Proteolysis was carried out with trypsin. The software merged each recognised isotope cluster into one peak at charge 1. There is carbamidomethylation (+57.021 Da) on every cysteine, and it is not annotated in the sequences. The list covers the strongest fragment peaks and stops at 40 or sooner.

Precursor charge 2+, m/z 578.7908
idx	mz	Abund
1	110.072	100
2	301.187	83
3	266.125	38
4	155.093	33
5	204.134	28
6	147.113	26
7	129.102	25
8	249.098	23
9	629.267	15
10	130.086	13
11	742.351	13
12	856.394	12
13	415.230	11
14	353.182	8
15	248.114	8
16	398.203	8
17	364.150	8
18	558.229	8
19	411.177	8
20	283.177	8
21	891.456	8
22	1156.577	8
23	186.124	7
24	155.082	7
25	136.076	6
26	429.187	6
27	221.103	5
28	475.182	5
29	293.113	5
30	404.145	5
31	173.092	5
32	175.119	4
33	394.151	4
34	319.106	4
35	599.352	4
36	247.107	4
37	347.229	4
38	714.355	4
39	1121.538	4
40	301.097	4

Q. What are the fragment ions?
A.
ion	m/z
y1	147.11
y2	204.13
y3	301.19
y4	415.23
y6	599.35
y8	891.46
b2	266.13
b3	429.19
b4	558.23
b5	629.27
b6	742.35
b7	856.39
y1-H2O	129.10
y1-NH3	130.09
y2-H2O	186.12
y3-H2O	283.18
y4-NH3	398.20
b2-H2O	248.11
b2-NH3	249.10
b3-H2O	411.18
a6	714.36
precursor	1156.58
int. PG	155.08
int. YE	293.11
int. YEA	364.15
imm(H)	110.07
imm(Y)	136.08

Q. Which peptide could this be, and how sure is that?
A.
1. HQYEALNPGK 0.99

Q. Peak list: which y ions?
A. y1, y2, y3, y4, y6 and y8.

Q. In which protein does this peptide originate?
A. DNA methyltransferase 1-associated protein 1 (LOC118265244, A0A9R0CYR0, Spodoptera frugiperda), residues 418 to 427 (not unique: other genes encoding it, 2).

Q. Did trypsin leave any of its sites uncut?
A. Zero.

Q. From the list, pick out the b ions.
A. b2, b3, b4, b5, b6 and b7.